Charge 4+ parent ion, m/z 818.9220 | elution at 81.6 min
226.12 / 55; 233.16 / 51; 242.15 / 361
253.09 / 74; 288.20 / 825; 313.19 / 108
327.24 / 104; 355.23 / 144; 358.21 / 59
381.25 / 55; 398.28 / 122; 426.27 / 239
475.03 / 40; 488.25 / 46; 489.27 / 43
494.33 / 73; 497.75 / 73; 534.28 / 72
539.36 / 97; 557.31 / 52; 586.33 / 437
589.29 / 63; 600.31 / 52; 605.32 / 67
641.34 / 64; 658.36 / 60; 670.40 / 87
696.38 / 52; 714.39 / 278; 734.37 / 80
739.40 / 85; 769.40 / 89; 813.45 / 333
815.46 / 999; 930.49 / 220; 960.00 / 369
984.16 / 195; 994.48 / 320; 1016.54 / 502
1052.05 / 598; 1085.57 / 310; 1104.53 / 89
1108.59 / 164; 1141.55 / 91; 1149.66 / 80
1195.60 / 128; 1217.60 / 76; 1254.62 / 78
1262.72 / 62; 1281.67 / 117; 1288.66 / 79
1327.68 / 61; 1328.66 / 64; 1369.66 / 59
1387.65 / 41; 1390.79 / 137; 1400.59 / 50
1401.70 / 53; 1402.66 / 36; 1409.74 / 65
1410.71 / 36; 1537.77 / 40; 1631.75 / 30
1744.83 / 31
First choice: LPIFFFGTHETAFLGPKDIFPYSENKEK
Assignment confidence: 60%
Observed mass: 3271.659 Da
Marked peaks: 497.75 is y8++; 734.37 is y6+; 994.48 is y8+; 1141.55 is y9+; 1217.60 is y21-NH3++; 1369.66 is y11+; 1401.70 is y24++
Probable co-eluting peptide: AGLLALMLHQTIQHDPLTTDLR/3 at m/z 819.78, with 242.15 is b3+; 288.20 is y2+; 355.23 is b4+; 426.27 is b5+; 539.36 is b6+; 605.32 is y5+; 815.46 is y7+; 930.49 is y8+; 1390.79 is b13+; 1409.74 is y12+

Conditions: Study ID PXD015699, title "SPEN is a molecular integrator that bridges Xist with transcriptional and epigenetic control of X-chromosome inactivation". This one is from Mus musculus. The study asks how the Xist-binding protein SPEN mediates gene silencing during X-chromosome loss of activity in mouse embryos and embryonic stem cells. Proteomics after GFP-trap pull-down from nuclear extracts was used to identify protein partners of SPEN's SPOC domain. The proteins were cleaved with trypsin. The spectra come from Q Exactive HF-X, and fragmentation was by HCD.